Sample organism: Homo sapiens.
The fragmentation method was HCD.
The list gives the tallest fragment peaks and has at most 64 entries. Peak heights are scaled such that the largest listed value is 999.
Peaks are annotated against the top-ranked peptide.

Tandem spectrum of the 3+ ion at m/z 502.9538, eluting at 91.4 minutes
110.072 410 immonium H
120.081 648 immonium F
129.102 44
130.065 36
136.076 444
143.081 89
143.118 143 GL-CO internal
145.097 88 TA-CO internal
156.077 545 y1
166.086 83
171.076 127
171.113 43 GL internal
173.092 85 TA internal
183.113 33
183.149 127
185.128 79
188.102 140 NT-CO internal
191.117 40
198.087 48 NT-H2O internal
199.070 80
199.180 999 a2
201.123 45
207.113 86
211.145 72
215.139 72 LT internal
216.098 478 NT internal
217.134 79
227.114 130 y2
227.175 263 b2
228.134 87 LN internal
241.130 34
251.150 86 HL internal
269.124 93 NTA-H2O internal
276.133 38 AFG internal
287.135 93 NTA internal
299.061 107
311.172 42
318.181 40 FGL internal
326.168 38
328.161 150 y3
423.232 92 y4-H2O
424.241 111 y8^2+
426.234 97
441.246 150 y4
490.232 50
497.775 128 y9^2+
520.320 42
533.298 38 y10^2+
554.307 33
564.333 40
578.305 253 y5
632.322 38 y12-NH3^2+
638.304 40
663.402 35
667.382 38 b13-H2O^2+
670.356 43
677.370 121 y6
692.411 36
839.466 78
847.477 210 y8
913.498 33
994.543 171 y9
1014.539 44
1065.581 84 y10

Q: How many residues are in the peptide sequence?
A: 14 residues.

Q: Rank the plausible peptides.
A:
* LLNTAFGLVHLTAH (almost certain)

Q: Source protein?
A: Protein misato homolog 1 (MSTO1, Q9BUK6), residues 280 to 293.

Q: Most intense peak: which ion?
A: m/z 199.180 represents a2, namely the first 2 residues (LL), charge 1+, minus CO.